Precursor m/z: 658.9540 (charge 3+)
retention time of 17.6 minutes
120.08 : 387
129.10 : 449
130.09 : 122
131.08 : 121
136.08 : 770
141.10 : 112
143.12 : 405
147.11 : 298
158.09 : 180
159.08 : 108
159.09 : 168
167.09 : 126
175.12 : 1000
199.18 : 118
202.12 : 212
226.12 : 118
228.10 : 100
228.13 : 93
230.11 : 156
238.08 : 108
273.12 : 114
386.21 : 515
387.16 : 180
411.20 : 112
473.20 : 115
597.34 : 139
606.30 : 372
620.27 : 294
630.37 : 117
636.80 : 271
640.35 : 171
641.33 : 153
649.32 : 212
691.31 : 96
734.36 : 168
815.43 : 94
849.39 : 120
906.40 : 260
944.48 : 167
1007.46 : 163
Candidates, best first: {"(cam)-TAENFANYTGDQGYPGGR": 0.85, "another sequence or form": 0.15}
Elemental formula: C84H119N25O31; Error: -5.2 ppm; Matched intensity: 56%; Backbone bonds with an ion: 12 of 17; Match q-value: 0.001; Measured neutral mass: 1973.840 Da; Residues the ladder does not order: E3-N4, N7-Y8, G13-Y14, P15-G17
Matched peaks:
- 120.08: immonium F
- 131.08: a(1)
- 136.08: immonium Y
- 158.09: y(1)-NH3
- 159.08: b(1)
- 175.12: y(1)
- 202.12: a(2)
- 230.11: b(2)
- 386.21: y(4)
- 473.20: b(4)
- 606.30: y(6)
- 620.27: b(5)
- 691.31: b(6)
- 734.36: y(7)
- 849.39: y(8)
- 906.40: y(9)
- 1007.46: y(10)

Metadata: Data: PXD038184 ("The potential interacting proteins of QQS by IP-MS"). Species of origin: Arabidopsis thaliana. Sample conditions: material: anthers; time: flower stage 12-15; extract: immunoprecipitate. Protease used: trypsin. Note that the data were acquired on LTQ with HCD fragmentation.